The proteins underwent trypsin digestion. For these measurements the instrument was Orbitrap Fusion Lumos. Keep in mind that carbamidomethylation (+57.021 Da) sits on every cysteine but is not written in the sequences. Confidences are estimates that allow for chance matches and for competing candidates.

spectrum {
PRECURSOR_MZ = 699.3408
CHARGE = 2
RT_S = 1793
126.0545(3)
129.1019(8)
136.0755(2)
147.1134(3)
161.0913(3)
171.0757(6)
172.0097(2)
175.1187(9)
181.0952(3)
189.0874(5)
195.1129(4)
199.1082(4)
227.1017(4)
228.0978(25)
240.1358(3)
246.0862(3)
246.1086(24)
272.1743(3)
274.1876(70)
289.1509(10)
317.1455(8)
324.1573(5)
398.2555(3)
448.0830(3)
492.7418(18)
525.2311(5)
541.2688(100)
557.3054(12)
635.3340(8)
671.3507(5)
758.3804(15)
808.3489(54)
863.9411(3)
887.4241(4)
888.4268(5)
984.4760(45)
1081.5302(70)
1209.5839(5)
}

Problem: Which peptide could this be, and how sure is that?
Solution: TSGAPPESNPADVR - 99%

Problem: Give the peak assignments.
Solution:
* 541.2688 = y10++
* 274.1876 = y2
* 1081.5302 = y10
* 984.4760 = y9
* 228.0978 = b3-H2O
* 246.1086 = b3
* 492.7418 = y9++
* 758.3804 = y7
* 557.3054 = y5
* 289.1509 = a4
* 175.1187 = y1
* 317.1455 = b4
* 171.0757 = b2-H2O
* 324.1573 = PPE internal
* 525.2311 = PPESN internal
* 671.3507 = y6
* 189.0874 = b2
* 1209.5839 = y12
* 227.1017 = PE internal
* 195.1129 = PP internal
* 199.1082 = PE-CO internal
* 887.4241 = y8
* 161.0913 = a2

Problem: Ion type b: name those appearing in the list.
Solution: b2, b3 and b4.

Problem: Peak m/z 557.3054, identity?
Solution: The annotation at m/z 557.3054 is y5, which stands for the last 5 residues (PADVR), charge 1+.

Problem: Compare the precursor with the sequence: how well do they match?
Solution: theoretical_mz=699.3364; error=+6.3 ppm.